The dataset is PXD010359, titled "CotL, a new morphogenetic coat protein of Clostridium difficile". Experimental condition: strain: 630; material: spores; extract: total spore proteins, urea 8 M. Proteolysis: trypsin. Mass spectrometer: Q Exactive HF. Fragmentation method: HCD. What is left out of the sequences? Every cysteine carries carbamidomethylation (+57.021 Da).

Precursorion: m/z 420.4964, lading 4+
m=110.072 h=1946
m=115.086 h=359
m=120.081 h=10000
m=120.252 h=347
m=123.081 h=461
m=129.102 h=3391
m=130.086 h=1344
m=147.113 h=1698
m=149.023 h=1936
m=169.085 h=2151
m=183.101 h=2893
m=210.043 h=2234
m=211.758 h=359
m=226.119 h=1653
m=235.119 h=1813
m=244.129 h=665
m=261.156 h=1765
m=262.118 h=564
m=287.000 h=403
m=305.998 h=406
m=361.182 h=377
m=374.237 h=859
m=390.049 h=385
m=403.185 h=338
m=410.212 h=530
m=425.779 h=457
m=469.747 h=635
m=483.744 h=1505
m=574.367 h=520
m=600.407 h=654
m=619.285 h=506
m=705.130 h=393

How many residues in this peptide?
It contains 14 residues.

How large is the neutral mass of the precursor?
Using (m/z − 1.00728) × 4, the mass is 1677.956 Da.

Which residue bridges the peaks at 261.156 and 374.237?
Difference 113.081, in line with leucine or isoleucine (L/I) (residue mass 113.084).

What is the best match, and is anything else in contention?
FNDKNIPHILILNK
Estimated probability: 99%

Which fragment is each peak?
147.113 y1+; 261.156 y2+; 374.237 y3+; 600.407 y5+; 425.779 y7++; 262.118 b2+; 619.285 b5+; 483.744 b8++; 129.102 y1-H2O+; 130.086 y1-NH3+; 244.129 y2-NH3+; 235.119 int(PH); 574.367 int(PHILI); 110.072 imm(H); 120.081 imm(F)

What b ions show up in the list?
b2, b5 and b8.